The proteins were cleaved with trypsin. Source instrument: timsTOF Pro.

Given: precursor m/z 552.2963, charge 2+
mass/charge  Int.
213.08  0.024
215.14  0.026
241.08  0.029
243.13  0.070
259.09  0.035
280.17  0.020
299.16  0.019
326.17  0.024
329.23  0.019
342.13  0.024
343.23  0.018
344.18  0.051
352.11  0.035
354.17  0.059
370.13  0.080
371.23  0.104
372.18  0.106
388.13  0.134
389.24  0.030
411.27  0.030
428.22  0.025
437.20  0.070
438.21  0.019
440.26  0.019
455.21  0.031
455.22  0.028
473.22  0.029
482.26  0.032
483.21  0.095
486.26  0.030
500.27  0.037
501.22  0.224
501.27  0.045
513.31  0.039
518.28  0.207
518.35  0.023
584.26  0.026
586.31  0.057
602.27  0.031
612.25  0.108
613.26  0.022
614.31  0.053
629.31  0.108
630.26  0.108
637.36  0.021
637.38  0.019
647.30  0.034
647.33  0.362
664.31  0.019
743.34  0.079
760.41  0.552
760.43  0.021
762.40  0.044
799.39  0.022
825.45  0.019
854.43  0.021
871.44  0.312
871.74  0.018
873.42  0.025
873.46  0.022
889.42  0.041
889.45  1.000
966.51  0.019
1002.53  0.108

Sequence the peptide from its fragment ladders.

Since the precursor at m/z 552.2963 has charge 2+, its neutral mass is 1102.578 Da.

y ladder as read from the C-terminus, with water plus a proton (19.018) as the base:
y? 389.24: +370.22 = a gap (residues unknown)
y? 518.28: +129.04 = E
y? 647.33: +129.05 = E
y? 760.41: +113.08 = L/I
y? 889.45: +129.04 = E
y? 1002.53: +113.08 = L/I
Gap between the last y ion and the whole peptide (MH+): 101.06 = T

b-ion series, N-terminus onward, starting at 1.007 (a proton):
b2 215.14: +214.13 = a gap (could be L/I + T, in either order)
b3 344.18: +129.04 = E
b5 586.31: +242.13 = a gap (could be E + L/I, or K + N, in either order)

Putting the steps together: TLELEE[370.22]. This is not a full sequence. Any L could be I.

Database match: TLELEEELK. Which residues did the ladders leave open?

370.22 Da is ELK, whose residues add up to 370.222.
Peptide mass: 1102.576 Da (calculated).

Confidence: 0.99
Labelled peaks: {"215.14": "b(2)", "241.08": "int(EE-H2O)", "243.13": "int(LE)", "259.09": "int(EE)", "326.17": "b(3)-H2O", "344.18": "b(3)", "354.17": "int(ELE-H2O)", "370.13": "int(EEE-H2O)", "371.23": "y(3)-H2O", "372.18": "int(ELE)", "388.13": "int(EEE)", "389.24": "y(3)", "500.27": "y(4)-H2O", "501.22": "int(ELEE)", "518.28": "y(4)", "586.31": "b(5)", "629.31": "y(5)-H2O", "647.33": "y(5)", "760.41": "y(6)", "871.44": "y(7)-H2O", "889.45": "y(7)", "1002.53": "y(8)"}